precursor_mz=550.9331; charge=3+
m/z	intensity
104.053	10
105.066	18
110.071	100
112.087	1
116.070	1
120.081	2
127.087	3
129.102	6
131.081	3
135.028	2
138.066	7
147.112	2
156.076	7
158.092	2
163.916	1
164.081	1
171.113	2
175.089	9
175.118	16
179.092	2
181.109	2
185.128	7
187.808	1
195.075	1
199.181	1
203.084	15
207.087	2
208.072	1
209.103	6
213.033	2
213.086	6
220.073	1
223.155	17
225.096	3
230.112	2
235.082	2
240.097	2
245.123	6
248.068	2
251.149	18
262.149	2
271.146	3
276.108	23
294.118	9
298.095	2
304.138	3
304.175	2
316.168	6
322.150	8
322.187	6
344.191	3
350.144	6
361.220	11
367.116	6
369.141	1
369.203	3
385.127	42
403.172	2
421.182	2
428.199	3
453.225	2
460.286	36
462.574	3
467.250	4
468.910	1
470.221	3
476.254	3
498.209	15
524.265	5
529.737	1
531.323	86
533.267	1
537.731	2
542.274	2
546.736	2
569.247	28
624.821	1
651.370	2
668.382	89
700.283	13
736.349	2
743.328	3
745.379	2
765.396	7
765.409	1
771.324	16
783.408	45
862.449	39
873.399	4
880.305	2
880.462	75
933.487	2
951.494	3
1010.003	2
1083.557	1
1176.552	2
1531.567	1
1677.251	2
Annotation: 175.118: y1 | 262.149: y2 | 361.220: y3 | 460.286: y4 | 531.323: y5 | 668.382: y6 | 783.408: y7 | 880.462: y8 | 951.494: y9 | 476.254: y9^2 | 248.068: b2 | 385.127: b3 | 498.209: b4 | 569.247: b5 | 700.283: b6 | 771.324: b7 | 158.092: y1-17 | 245.123: y2-17 | 344.191: y3-17 | 765.396: y7-18 | 862.449: y8-18 | 933.487: y9-18 | 467.250: y9-18^2 | 624.821: y12-18^2 | 367.116: b3-18 | 220.073: a2 | 743.328: a7 | 171.113: internal-AV | 175.089: internal-AM-28 | 181.109: internal-HA-28 | 185.128: internal-LA | 203.084: internal-AM | 209.103: internal-HA | 213.086: internal-PN[Deamidated] | 223.155: internal-HL-28 | 251.149: internal-HL | 298.095: internal-C[Carbamidomethyl]H | 316.168: internal-LAM | 322.187: internal-HLA | 350.144: internal-PN[Deamidated]H | 421.182: internal-APN[Deamidated]H | 453.225: internal-HLAM | 104.053: M immonium | 110.071: H immonium | 112.087: R-17 immonium
First choice: SC[Carbamidomethyl]HLAMAPN[Deamidated]HAVVSR
Confidence: secure, 99%
PTMs: carbamidomethylation on C2 and deamidation on N9
Chemical formula: C68H111N23O21S2
Mass error: +0.5 ppm
Intensity explained: 82%
Backbone bonds with an ion: 13 of 14
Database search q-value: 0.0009
From protein: Lactotransferrin (LTF, P02788)
Position in protein: 607-621
Species: Homo sapiens
Precursor neutral mass: 1649.777 Da
Order not fixed by the main ion series: S1-C2

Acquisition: The biological material was derived from Homo sapiens. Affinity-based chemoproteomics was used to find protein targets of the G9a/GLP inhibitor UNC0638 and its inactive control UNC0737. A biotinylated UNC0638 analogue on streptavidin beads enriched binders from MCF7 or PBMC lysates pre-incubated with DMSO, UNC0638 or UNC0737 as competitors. Recorded for this sample: strain: peripheral blood mononuclear cells; material: whole cell lysate; extract: affinity pull-down on immobilised UNC0965 (biotinylated UNC0638). Proteolysis: trypsin. MS instrument: Q Exactive. Processing: isotope clusters collapsed and converted to charge 1; other peaks left as measured.